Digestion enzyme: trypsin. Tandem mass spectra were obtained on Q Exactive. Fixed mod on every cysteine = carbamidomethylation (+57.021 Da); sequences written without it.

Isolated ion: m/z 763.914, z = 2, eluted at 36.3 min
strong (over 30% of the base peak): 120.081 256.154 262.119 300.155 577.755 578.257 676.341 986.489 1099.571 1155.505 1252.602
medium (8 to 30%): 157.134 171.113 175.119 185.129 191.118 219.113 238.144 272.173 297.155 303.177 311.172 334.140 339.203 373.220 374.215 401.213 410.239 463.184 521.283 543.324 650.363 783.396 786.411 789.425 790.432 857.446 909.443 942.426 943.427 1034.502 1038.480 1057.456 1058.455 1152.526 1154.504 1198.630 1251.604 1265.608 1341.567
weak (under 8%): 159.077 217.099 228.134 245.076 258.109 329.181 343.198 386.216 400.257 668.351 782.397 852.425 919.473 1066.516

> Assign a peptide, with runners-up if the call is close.
1. LGASVLEANEGLTPR - confident, 99%

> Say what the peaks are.
175.119 y1
272.173 y2
373.220 y3
543.324 y5
786.411 y7
857.446 y8
986.489 y9
1099.571 y10
1198.630 y11
171.113 b2
329.181 b4
311.172 b4-H2O
410.239 b5-H2O

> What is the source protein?
Peptidase, M50 family (MXAN_6305, Q1CYU3), residues 269 to 283.

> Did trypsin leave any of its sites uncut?
None present.

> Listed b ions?
b2 and b4.

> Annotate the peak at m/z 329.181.
The peak at m/z 329.181 comes from b4, that is, the first 4 residues (LGAS), charge 1+.